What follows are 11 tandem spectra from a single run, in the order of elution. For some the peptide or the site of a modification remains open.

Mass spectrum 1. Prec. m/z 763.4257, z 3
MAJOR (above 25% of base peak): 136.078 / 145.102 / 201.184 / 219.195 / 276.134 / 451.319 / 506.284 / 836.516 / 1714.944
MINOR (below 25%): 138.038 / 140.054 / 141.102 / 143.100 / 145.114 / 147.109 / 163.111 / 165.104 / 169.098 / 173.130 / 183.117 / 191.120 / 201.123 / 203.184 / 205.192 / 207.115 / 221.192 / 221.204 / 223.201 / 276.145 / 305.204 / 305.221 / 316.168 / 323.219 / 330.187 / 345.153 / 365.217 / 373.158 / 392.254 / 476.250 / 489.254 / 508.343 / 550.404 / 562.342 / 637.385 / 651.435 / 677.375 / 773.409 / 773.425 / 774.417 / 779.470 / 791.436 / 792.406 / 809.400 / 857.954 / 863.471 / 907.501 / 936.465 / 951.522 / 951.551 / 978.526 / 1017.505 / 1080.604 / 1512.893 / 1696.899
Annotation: 451.319 [y1 +K[+304.2054]], 651.435 [y3 +TV], 836.516 [y6 +GGA], 201.123 [b2 +LS], 476.250 [b4 +FQ], 173.130 [a2]
Best hit: LSFQVSDK[+304.2054]ENGGATVK[+304.2054] - 75% or none of these - 25%

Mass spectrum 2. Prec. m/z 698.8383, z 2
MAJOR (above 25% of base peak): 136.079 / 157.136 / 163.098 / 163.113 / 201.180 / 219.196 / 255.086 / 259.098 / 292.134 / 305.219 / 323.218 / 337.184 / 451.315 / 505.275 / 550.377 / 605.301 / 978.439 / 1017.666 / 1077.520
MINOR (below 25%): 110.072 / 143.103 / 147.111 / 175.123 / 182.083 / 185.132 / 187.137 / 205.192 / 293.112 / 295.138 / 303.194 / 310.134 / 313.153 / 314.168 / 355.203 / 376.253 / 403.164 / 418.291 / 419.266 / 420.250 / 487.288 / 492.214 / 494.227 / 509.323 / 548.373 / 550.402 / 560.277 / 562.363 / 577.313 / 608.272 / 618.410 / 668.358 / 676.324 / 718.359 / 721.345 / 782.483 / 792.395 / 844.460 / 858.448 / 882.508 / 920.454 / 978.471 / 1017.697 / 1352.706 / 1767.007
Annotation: 182.083 [y1 +Y], 310.134 [y2 +Q], 494.227 [y4 +PS], 608.272 [y5 +N], 792.395 [y7 +LA], 185.132 [b2 +AI], 314.168 [b3 +E], 605.301 [b6 +GYA], 292.134 [y2-H2O], 293.112 [y2-NH3], 157.136 [a2], 136.079 [imm Y]
Best hit: AIEGYALANPSQY - 80% or none of these - 20%

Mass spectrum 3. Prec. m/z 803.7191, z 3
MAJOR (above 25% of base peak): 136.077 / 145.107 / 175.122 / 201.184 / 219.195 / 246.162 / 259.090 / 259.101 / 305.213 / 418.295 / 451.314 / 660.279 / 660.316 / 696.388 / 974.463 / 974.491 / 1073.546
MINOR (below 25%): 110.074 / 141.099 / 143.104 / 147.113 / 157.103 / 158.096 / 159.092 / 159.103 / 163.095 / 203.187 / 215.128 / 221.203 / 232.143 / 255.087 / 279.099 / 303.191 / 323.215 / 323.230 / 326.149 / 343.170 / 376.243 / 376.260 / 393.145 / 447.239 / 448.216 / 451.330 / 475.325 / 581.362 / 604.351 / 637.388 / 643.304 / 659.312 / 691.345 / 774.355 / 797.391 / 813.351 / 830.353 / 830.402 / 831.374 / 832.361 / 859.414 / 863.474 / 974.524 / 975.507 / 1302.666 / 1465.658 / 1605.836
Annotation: 175.122 [y1 +R], 447.239 [y4 +SNA], 659.312 [y6 +PD], 418.295 [b1 +[+304.2054]-I], 581.362 [b2 +Y], 696.388 [b3 +D], 974.491 [b5 +YD], 1073.546 [b6 +V], 1465.658 [b9 +YND], 343.170 [y3-NH3], 813.351 [y8-NH3], 797.391 [precursor-H2O^3], 393.145 [internal-YND], 136.077 [imm Y], 305.213 [whole tag], 660.316 [y6 iso1]
Best hit: [+304.2054]-IYDYDVYNDLGNPDSNAR with an M+1 precursor - 45% or [+304.2054]-IYDYDVYNDLGN[+0.9840]PDSNAR - 30% or [+304.2054]-IYDYDVYN[+0.9840]DLGNPDSNAR - 5% or none of these - 20%

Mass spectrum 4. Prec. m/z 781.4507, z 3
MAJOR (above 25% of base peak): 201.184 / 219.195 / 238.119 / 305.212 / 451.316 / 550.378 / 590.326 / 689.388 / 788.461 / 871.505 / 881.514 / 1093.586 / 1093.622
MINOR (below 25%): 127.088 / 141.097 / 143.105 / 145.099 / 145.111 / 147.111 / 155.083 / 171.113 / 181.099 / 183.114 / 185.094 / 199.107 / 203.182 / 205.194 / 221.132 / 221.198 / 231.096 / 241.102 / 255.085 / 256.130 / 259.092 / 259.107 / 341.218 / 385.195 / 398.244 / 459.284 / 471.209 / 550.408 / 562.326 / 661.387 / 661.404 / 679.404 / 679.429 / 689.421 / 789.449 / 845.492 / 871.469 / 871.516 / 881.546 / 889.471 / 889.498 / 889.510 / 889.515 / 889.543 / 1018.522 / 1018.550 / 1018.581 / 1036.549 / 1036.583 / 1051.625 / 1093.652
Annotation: 451.316 [y1 +K[+304.2054]], 550.378 [y2 +V], 679.429 [y3 +E], 881.514 [y5 +TT], 1051.625 [y7 +GL], 459.284 [b2 +[+304.2054]-PG], 590.326 [b3 +M], 689.388 [b4 +V], 788.461 [b5 +V], 889.510 [b6 +T], 1036.583 [b7 +F], 1093.586 [b8 +G], 661.404 [y3-H2O], 871.505 [b6-H2O], 1018.581 [b7-H2O], 562.326 [a3], 171.113 [internal-GL], 199.107 [internal-PT], 231.096 [internal-TE], 238.119 [internal-GPT-H2O], 256.130 [internal-GPT], 305.212 [whole tag]
Best hit: [+304.2054]-PGMVVTFGPTGLTTEVK[+304.2054] - 99%
Formula: C92[13C]14H176N24[15N]2O30S; Bond coverage: 12 of 16; Residues whose order the peaks leave open: P1-G2, P9-T10, G11-L12

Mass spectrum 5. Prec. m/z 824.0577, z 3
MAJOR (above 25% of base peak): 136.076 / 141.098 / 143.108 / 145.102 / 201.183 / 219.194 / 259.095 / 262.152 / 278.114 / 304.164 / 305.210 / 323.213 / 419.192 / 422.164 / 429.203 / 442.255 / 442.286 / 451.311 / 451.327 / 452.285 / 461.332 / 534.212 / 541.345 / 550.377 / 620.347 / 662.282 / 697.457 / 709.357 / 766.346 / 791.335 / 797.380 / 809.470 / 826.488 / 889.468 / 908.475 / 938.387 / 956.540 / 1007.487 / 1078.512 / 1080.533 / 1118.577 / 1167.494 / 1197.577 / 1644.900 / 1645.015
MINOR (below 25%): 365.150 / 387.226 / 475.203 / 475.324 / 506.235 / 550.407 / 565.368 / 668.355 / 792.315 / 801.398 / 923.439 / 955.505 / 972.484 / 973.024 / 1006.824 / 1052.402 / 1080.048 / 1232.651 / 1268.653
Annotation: 304.164 [y2 +ER], 419.192 [y3 +D], 534.212 [y4 +D], 662.282 [y5 +Q], 938.387 [y7 +FE], 620.347 [b3 +[+304.2054]-SLD], 259.095 [y4-NH3^2], 136.076 [imm Y]
Best hit: [+304.2054]-SLDSLSFSYNNFEQDDER - 55% or none of these - 45%

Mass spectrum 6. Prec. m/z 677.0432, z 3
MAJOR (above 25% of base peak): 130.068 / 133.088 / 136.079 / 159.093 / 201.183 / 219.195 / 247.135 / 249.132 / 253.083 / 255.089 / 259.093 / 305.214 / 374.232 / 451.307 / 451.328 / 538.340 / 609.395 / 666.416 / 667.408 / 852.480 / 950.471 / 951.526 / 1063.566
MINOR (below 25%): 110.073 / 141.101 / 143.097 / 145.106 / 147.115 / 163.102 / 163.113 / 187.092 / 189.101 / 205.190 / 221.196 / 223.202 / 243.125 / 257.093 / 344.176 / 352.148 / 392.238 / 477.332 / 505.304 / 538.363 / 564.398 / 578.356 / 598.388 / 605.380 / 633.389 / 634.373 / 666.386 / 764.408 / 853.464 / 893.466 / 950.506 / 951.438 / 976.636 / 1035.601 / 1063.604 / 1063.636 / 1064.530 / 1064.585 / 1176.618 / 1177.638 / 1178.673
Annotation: 451.307 [y1 +K[+304.2054]], 538.340 [y2 +S], 609.395 [y3 +A], 666.416 [y4 +G], 852.480 [y5 +W], 392.238 [b1 +[+304.2054]-S], 633.389 [b3 +IQ], 893.466 [b5 +ME], 950.506 [b6 +G], 1063.566 [b7 +L], 477.332 [a2], 605.380 [a3], 159.093 [imm W]
Best hit: [+304.2054]-SIQMEGLLWGASK[+304.2054] with an M+1 precursor - 80% or none of these - 20%

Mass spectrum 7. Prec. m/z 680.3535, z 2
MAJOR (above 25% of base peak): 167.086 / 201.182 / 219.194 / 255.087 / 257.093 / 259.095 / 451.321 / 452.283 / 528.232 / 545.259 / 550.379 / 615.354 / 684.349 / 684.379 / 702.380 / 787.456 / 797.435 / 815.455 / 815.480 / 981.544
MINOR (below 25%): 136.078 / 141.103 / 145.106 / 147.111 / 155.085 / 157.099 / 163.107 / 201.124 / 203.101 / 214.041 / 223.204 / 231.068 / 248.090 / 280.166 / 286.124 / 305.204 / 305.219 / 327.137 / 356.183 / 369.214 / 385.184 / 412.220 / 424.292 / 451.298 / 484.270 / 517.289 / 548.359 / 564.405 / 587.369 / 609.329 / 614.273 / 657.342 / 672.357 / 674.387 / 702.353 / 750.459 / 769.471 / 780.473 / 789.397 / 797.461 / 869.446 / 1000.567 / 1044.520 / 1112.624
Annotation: 248.090 [y2 +ND], 545.259 [y5 +PSL], 452.283 [b1 +[+304.2054]-F], 615.354 [b2 +Y], 702.380 [b3 +S], 815.455 [b4 +L], 1112.624 [b7 +PSL], 528.232 [y5-NH3], 684.379 [b3-H2O], 797.461 [b4-H2O], 981.544 [b6-H2O], 424.292 [a1], 674.387 [a3], 412.220 [internal-PSLN], 136.078 [imm Y]
Best hit: [+304.2054]-FYSLPSLND - 95%
Formula: C56[13C]7H94N13[15N]O19; Bond coverage: 5 of 8; Residues whose order the peaks leave open: P5-L7, N8-D9

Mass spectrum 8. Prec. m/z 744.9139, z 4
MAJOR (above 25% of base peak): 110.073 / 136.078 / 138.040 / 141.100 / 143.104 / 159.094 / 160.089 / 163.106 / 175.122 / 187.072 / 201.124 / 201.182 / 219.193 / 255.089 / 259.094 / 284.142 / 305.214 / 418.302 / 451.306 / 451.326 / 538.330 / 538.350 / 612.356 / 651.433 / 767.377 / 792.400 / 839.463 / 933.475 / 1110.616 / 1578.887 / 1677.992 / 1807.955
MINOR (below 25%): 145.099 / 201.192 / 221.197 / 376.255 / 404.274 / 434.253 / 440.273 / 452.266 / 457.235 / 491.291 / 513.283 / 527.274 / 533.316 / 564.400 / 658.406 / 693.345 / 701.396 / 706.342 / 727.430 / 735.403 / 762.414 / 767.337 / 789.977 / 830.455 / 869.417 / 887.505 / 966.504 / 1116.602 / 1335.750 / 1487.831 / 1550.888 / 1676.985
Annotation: 451.326 [y1 +K[+304.2054]], 538.350 [y2 +S], 651.433 [y3 +L], 434.253 [b1 +[+304.2054]-E], 491.291 [b3^2 +K[+304.2054]D], 1110.616 [b4 +E], 612.356 [b5^2 +I], 1578.887 [b8 +INQ], 1677.992 [b9 +V], 1550.888 [a8], 305.214 [whole tag]
Best hit: [+304.2054]-EK[+304.2054]DEIINQVMAEGEELSK[+304.2054] with an M+2 precursor - 95%
Formula: C107[13C]21H216N31[15N]3O43S; Bond coverage: 9 of 17; Residues whose order the peaks leave open: K2-D3, I6-Q8, M10-E15

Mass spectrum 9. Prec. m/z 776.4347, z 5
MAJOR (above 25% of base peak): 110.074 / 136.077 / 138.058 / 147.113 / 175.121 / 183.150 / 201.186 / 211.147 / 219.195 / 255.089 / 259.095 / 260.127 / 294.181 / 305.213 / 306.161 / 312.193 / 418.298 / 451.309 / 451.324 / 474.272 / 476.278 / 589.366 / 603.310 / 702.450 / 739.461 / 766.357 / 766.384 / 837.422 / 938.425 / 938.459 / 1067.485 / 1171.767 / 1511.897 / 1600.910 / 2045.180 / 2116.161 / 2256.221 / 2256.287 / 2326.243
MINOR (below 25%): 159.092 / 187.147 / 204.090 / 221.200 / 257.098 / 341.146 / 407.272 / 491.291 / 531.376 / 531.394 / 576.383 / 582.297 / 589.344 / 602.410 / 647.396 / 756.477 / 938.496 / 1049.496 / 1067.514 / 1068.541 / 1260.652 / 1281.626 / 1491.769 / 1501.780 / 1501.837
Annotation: 175.121 [y1 +R], 474.272 [y4 +GLE], 603.310 [y5 +E], 766.384 [y6 +Y], 837.422 [y7 +A], 938.459 [y8 +T], 1067.514 [y9 +E], 1281.626 [y11 +TI], 1491.769 [y13 +PL], 418.298 [b1 +[+304.2054]-L], 531.376 [b2 +L], 602.410 [b3 +A], 1171.767 [b5 +HK[+304.2054]], 1049.496 [y9-H2O], 2256.287 [b16-NH3], 294.181 [internal-PLT-H2O], 312.193 [internal-PLT], 110.074 [imm H], 136.077 [imm Y], 305.213 [whole tag]
Best hit: [+304.2054]-LLAHK[+304.2054]PQNLSFGEAASLPLTIETAYEGLER with an M+1 precursor - 45% or [+304.2054]-LLAHK[+304.2054]PQN[+0.9840]LSFGEAASLPLTIETAYEGLER - 35% or [+304.2054]-LLAHK[+304.2054]PQ[+0.9840]NLSFGEAASLPLTIETAYEGLER - 10%

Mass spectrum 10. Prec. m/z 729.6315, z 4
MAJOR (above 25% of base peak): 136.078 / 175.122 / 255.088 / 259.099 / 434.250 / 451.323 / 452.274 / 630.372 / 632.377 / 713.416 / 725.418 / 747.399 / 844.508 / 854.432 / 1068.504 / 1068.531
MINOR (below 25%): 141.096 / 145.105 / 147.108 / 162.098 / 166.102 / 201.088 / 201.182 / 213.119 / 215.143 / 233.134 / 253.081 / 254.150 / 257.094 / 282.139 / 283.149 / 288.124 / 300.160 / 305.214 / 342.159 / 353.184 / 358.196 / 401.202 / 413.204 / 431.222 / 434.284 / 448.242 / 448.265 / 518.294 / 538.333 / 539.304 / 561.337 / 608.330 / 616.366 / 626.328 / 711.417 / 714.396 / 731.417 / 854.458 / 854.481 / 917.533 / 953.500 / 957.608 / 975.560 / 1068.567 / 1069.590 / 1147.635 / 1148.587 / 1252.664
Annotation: 175.122 [y1 +R], 561.337 [y5], 632.377 [y6 +A], 747.399 [y7 +D], 434.250 [b1 +[+304.2054]-E], 630.372 [b3 +PV], 731.417 [b4 +T], 844.508 [b5 +L], 957.608 [b6 +L], 431.222 [y4-NH3], 713.416 [b4-H2O], 401.202 [internal-AVTE], 136.078 [imm Y], 305.214 [whole tag]
Best hit: [+304.2054]-EPVTLLEYSM[+15.9949]NAVTEGIDAIATTR with an M+1 precursor - 60% or [+304.2054]-EPVTLLEYSM[+15.9949]N[+0.9840]AVTEGIDAIATTR - 25%
A deamidated peptide is hard to tell from a heavier isotope of the unmodified one.

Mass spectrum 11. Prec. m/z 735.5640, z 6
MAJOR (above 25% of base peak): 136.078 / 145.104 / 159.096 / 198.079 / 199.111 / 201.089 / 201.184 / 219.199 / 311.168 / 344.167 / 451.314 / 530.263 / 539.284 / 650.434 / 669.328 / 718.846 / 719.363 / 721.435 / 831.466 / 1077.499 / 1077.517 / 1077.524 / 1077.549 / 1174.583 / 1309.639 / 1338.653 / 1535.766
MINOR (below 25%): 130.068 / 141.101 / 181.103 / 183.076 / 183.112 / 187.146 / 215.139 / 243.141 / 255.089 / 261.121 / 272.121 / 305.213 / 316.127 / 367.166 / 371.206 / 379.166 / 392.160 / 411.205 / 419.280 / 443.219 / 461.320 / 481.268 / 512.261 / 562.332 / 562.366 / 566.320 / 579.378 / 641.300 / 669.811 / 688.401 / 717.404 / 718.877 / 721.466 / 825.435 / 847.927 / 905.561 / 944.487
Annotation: 451.314 [y1 +K[+304.2054]], 579.378 [y2 +Q], 905.561 [y6], 461.320 [b1 +[+304.2054]-R], 831.466 [b5], 1077.524 [b7 +MD], 1174.583 [b8 +P], 669.328 [b9^2 +Y], 1535.766 [b11 +VV], 944.487 [b6-H2O], 530.263 [b7-H2O^2], 136.078 [imm Y], 305.213 [whole tag]
Best hit: [+304.2054]-RPASN[+0.9840]MDPYVVTGLLAETTLLWEPTLEAEALAAQK[+304.2054] - 75% or none of these - 25%

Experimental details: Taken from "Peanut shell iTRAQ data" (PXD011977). The sample was sourced from Arachis hypogaea. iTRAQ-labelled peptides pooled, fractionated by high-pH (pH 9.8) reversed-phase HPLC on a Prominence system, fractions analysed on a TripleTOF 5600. Recorded for this sample: run type: fraction series; material: shell; extract: high-pH reversed-phase peptide fraction; itraq channels: mixed treatment conditions. Enzyme: trypsin. Measurements were performed with TripleTOF 5600 as the instrument.